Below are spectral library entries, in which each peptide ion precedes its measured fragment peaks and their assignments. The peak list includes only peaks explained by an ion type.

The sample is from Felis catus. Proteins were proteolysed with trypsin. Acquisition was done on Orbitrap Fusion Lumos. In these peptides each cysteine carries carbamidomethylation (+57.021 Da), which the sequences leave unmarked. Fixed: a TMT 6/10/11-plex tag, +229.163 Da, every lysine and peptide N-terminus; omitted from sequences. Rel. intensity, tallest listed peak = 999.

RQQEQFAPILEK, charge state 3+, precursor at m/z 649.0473
m/z:120.08 | int:110 | id:Imm-F;
m/z:183.15 | int:249 | id:PI-CO internal;
m/z:211.14 | int:144 | id:PI internal;
m/z:230.17 | int:485 | id:tag ion;
m/z:376.28 | int:473 | id:y1;
m/z:386.22 | int:213 | id:b4++;
m/z:414.77 | int:215 | id:y5++;
m/z:450.25 | int:762 | id:b5++;
m/z:505.32 | int:501 | id:y2;
m/z:523.78 | int:853 | id:b6++;
m/z:559.30 | int:865 | id:b7++;
m/z:607.83 | int:289 | id:b8++;
m/z:618.40 | int:818 | id:y3;
m/z:643.37 | int:113 | id:prec-NH3+++;
m/z:664.37 | int:255 | id:b9++;
m/z:731.49 | int:270 | id:y4;
m/z:771.43 | int:140 | id:b4;
m/z:828.54 | int:999 | id:y5;
m/z:882.46 | int:135 | id:b5-NH3;
m/z:899.49 | int:177 | id:b5;
m/z:899.58 | int:105 | id:y6;
m/z:1018.57 | int:126 | id:a6;
m/z:1046.55 | int:171 | id:b6;
m/z:1089.60 | int:288 | id:a7;
m/z:1117.59 | int:325 | id:b7
Confidence: very strong, 98%

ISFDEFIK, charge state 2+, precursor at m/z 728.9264
m/z:230.17 | int:999 | id:tag ion;
m/z:315.26 | int:340 | id:a1;
m/z:343.25 | int:386 | id:b1;
m/z:376.27 | int:506 | id:y1;
m/z:430.29 | int:195 | id:b2;
m/z:489.36 | int:190 | id:y2;
m/z:577.35 | int:83 | id:b3;
m/z:636.43 | int:219 | id:y3;
m/z:692.38 | int:468 | id:b4;
m/z:719.92 | int:139 | id:prec-H2O++;
m/z:765.47 | int:398 | id:y4;
m/z:821.42 | int:360 | id:b5;
m/z:880.49 | int:178 | id:y5;
m/z:940.49 | int:112 | id:a6;
m/z:968.49 | int:376 | id:b6;
m/z:1027.56 | int:133 | id:y6;
m/z:1081.57 | int:234 | id:b7;
m/z:1114.59 | int:559 | id:y7
Confidence: very strong, 99%

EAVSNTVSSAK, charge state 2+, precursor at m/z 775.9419
m/z:230.17 | int:999 | id:tag ion;
m/z:331.22 | int:345 | id:a1;
m/z:359.21 | int:620 | id:b1;
m/z:376.28 | int:483 | id:y1;
m/z:430.25 | int:478 | id:b2;
m/z:447.31 | int:375 | id:y2;
m/z:529.32 | int:419 | id:b3;
m/z:534.34 | int:360 | id:y3;
m/z:621.38 | int:336 | id:y4;
m/z:720.45 | int:265 | id:y5;
m/z:766.93 | int:293 | id:prec-H2O++;
m/z:767.43 | int:556 | id:prec-NH3++;
m/z:1022.56 | int:556 | id:y8;
m/z:1086.56 | int:272 | id:b9-H2O;
m/z:1192.67 | int:449 | id:y10
Confidence: very strong, 99%

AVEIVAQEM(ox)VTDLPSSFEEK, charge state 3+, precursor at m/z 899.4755
m/z:120.08 | int:55 | id:Imm-F;
m/z:200.10 | int:97 | id:AQ internal;
m/z:219.12 | int:67 | id:M(ox)V-CO internal;
m/z:230.17 | int:275 | id:tag ion;
m/z:247.11 | int:58 | id:M(ox)V internal;
m/z:258.11 | int:92 | id:QE internal;
m/z:277.08 | int:75 | id:EM(ox) internal;
m/z:329.14 | int:61 | id:AQE internal;
m/z:376.27 | int:243 | id:y1;
m/z:400.28 | int:82 | id:b2;
m/z:405.14 | int:66 | id:QEM(ox) internal;
m/z:476.18 | int:76 | id:AQEM(ox) internal;
m/z:505.32 | int:199 | id:y2;
m/z:526.78 | int:100 | id:y7++;
m/z:529.32 | int:286 | id:b3;
m/z:634.36 | int:195 | id:y3;
m/z:642.40 | int:564 | id:b4;
m/z:741.47 | int:825 | id:b5;
m/z:781.43 | int:129 | id:y4;
m/z:812.50 | int:508 | id:b6;
m/z:868.46 | int:143 | id:y5;
m/z:940.56 | int:284 | id:b7;
m/z:955.49 | int:148 | id:y6;
m/z:1052.54 | int:999 | id:y7;
m/z:1069.60 | int:205 | id:b8;
m/z:1165.63 | int:86 | id:y8;
m/z:1216.64 | int:62 | id:b9;
m/z:1280.65 | int:62 | id:y9;
m/z:1381.70 | int:79 | id:y10
Confidence: very strong, 99%

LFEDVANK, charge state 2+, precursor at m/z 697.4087
m/z:120.08 | int:110 | id:Imm-F;
m/z:230.17 | int:999 | id:tag ion;
m/z:315.26 | int:158 | id:a1;
m/z:343.25 | int:209 | id:b1;
m/z:376.27 | int:578 | id:y1;
m/z:490.32 | int:208 | id:b2;
m/z:561.35 | int:159 | id:y3;
m/z:619.37 | int:74 | id:b3;
m/z:660.42 | int:180 | id:y4;
m/z:734.39 | int:377 | id:b4;
m/z:775.45 | int:123 | id:y5;
m/z:833.46 | int:77 | id:b5;
m/z:904.49 | int:207 | id:b6;
m/z:1051.56 | int:241 | id:y7
Confidence: very strong, 99%